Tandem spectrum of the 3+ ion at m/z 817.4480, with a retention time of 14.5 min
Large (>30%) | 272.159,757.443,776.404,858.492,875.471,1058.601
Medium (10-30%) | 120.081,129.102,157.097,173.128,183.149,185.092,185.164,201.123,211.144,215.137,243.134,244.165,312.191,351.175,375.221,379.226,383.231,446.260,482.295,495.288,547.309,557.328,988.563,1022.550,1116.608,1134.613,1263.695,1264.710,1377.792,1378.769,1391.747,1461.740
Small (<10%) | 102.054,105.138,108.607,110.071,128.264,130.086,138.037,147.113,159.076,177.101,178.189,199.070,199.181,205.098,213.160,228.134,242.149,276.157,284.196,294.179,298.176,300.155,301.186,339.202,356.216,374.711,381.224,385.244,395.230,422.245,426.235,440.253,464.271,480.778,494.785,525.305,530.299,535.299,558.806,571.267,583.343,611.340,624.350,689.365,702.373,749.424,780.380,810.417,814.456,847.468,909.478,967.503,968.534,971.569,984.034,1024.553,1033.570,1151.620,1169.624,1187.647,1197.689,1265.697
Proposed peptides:
* SPIQVGGHVLAGFESITPLTAVEK (confidence 0.99)
Modified residues: none; Formula: C111H180N28O34; Monoisotopic mass: 2449.3217 Da; Bonds covered: 19 of 23; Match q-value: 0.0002; Measured neutral mass: 2449.322 Da
Fragment assignments: 102.054 (imm. E), 110.071 (imm. H), 120.081 (imm. F), 129.102 (y1-H2O), 130.086 (y1-NH3), 147.113 (y1), 157.097 (a2), 173.128 (int SI-CO), 177.101 (int GF-CO), 183.149 (int PI-CO), 185.092 (b2), 185.164 (int VL-CO), 201.123 (int SI), 205.098 (int GF), 211.144 (int PI), 213.160 (int VL), 215.137 (int IT), 228.134 (int QV), 242.149 (int IQ), 272.159 (int TAV), 276.157 (y2), 284.196 (int VLA), 294.179 (int ITP-H2O), 298.176 (b3), 300.155 (int AVE), 312.191 (int ITP), 339.202 (int PIQ), 351.175 (int VGGH), 375.221 (y3), 379.226 (y7 2+), 383.231 (int PLTA), 385.244 (int LTAV), 426.235 (b4), 446.260 (y4), 482.295 (int PLTAV), 494.785 (b10 2+), 525.305 (b5), 530.299 (b11 2+), 547.309 (y5), 558.806 (b12 2+), 611.340 (int PLTAVE), 757.443 (y7), 776.404 (b8), 858.492 (y8), 875.471 (b9), 971.569 (y9), 988.563 (b10), 1058.601 (y10), 1116.608 (b12), 1169.624 (y11-H2O), 1187.647 (y11), 1263.695 (b13), 1391.747 (y13), 1461.740 (b15-H2O)

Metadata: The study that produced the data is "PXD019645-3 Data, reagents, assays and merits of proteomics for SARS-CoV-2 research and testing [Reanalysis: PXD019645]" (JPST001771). Conditions of this sample: material: cells. Digestion protease: trypsin. Instrument used: Orbitrap Fusion Lumos.